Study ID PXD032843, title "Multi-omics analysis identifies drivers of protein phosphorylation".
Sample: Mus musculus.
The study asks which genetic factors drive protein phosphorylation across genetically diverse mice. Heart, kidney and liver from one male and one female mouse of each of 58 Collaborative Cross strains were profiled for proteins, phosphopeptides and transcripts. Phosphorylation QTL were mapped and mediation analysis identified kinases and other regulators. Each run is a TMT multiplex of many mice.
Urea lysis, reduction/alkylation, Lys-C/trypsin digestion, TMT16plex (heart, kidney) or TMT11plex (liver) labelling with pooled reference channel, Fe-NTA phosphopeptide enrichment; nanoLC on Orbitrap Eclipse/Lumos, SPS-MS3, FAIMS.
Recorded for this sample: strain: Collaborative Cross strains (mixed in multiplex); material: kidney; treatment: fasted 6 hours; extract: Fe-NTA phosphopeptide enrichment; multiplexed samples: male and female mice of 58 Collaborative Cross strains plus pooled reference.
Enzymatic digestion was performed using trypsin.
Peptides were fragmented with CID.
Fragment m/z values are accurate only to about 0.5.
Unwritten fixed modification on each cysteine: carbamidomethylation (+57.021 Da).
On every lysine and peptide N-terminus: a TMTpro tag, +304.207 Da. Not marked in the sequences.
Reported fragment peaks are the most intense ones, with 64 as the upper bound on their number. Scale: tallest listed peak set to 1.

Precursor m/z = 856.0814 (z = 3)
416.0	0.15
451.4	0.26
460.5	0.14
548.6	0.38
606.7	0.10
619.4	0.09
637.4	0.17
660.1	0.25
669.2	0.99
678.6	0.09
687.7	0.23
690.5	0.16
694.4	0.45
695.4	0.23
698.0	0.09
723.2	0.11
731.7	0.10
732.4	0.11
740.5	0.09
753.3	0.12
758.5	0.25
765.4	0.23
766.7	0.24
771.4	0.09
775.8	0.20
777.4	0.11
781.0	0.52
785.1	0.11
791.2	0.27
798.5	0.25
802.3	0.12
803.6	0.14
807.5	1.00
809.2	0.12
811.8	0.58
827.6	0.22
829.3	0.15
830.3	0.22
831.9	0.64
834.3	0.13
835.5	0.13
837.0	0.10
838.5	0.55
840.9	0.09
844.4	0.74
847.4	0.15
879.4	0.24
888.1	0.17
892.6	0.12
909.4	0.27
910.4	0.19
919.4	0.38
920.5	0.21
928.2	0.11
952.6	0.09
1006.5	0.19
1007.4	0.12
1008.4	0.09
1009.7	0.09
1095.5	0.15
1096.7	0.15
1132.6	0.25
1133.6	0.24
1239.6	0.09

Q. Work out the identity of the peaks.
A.
- 451.4: y1
- 637.4: y3
- 694.4: y4
- 765.4: y5
- 909.4: y7
- 1095.5: y9
- 1239.6: y11
- 669.2: y12 2+
- 781.0: y14 2+
- 619.4: b4
- 690.5: b5
- 777.4: b6
- 919.4: b8
- 1006.5: b9
- 829.3: b16 2+
- 1132.6: b11-H3PO4
- 687.7: b14-H3PO4 2+
- 888.1: b19-H3PO4 2+
- 548.6: y9 2+ or b3
- 695.4: y4 iso1
- 910.4: y7 iso1
- 920.5: b8 iso1
- 1007.4: b9 iso1

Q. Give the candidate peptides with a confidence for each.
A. {"AATAASAASGS(ph)PGSGEGSAGGEK": "probable", "AATAASAASGSPGS(ph)GEGSAGGEK": "unlikely"}

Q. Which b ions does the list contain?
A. b4, b5, b6, b8, b9 and b16.